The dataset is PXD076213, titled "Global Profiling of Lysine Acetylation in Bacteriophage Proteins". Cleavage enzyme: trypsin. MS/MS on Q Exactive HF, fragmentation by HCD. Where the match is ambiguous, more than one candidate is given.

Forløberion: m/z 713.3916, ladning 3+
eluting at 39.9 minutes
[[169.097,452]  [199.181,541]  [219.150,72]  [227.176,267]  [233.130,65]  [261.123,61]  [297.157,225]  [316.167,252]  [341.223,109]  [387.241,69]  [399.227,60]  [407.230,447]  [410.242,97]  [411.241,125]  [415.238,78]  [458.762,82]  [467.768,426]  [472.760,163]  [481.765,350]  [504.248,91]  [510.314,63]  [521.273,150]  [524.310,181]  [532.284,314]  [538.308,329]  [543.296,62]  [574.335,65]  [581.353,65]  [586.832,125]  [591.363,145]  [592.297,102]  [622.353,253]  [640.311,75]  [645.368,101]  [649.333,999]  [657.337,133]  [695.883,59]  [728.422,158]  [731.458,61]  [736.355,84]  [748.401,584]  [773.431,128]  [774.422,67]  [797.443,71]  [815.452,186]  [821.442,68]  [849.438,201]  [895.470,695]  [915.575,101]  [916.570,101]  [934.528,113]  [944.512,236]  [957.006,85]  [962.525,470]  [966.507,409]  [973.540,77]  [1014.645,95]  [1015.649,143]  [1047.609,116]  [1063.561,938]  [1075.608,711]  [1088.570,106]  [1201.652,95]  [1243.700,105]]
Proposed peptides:
#1 IINIHHSFLPAFVGANPYK [firm]
Modified residues: none | Monoisotopic mass: 2137.1473 Da | Precursor error: +2.7 ppm | Order taken from the database: I4-H5, G14-A15, P17-K19
Ions assigned:
- 407.230: y3
- 521.273: y4
- 649.333: y6
- 748.401: y7
- 895.470: y8
- 966.507: y9
- 1063.561: y10
- 532.284: y10^2
- 227.176: b2
- 341.223: b3
- 591.363: b5
- 728.422: b6
- 815.452: b7
- 962.525: b8
- 481.765: b8^2
- 1075.608: b9
- 538.308: b9^2
- 586.832: b10^2
- 1243.700: b11
- 622.353: b11^2
- 695.883: b12^2
- 504.248: y4-NH3
- 574.335: b5-NH3
- 797.443: b7-H2O
- 399.227: b7-H2O^2
- 944.512: b8-H2O
- 472.760: b8-H2O^2
- 199.181: a2
- 934.528: a8
- 1047.609: a9
- 169.097: PA internal
- 233.130: PY-CO internal
- 261.123: PY internal
- 316.167: PAF internal
- 415.238: PAFV internal
- 543.296: PAFVGA internal